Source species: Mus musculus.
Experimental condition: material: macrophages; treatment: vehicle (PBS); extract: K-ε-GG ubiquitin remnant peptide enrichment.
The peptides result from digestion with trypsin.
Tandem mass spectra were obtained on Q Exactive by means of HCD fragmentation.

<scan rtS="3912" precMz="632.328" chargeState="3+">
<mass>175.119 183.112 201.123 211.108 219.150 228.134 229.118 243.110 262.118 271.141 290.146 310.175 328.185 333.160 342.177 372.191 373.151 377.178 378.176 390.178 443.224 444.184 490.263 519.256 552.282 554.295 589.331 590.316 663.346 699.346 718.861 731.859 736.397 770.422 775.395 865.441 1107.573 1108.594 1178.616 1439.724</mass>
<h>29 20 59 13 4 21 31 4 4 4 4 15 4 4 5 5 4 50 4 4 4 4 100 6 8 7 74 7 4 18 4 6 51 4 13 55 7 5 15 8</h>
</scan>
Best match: EVVQNFAK[GG]EFVISDR
Confidence in the match: 0.99
Formula: C84H131N23O27; Calculated mass: 1893.9585 Da; Bond coverage: 13 of 14; Protein match: Coactosin-like protein (Cotl1, Q9CQI6); Residues: 103-117; Species: Mus musculus; Precursor neutral mass: 1893.962 Da
Identified fragments: y4 at 490.263 | y5 at 589.331 | a2 at 201.123 | y7 at 865.441 | y6 at 736.397 | y3 at 377.178 | b2 at 229.118 | y1 at 175.119 | internal VQ at 228.134 | b6-H2O at 699.346 | y9 at 1178.616 | b3-H2O at 310.175 | b2-H2O at 211.108 | y12-H2O 2+ at 775.395 | y11 at 1439.724 | b5-H2O at 552.282 | y8 at 1107.573 | y8 2+ at 554.295 | internal K[GG]EF at 519.256 | internal VQN at 342.177 | b3 at 328.185 | internal AK[GG]E at 443.224 | internal QN at 243.110 | y2 at 290.146 | y10 2+ at 663.346 | internal NF at 262.118 | internal QNF at 390.178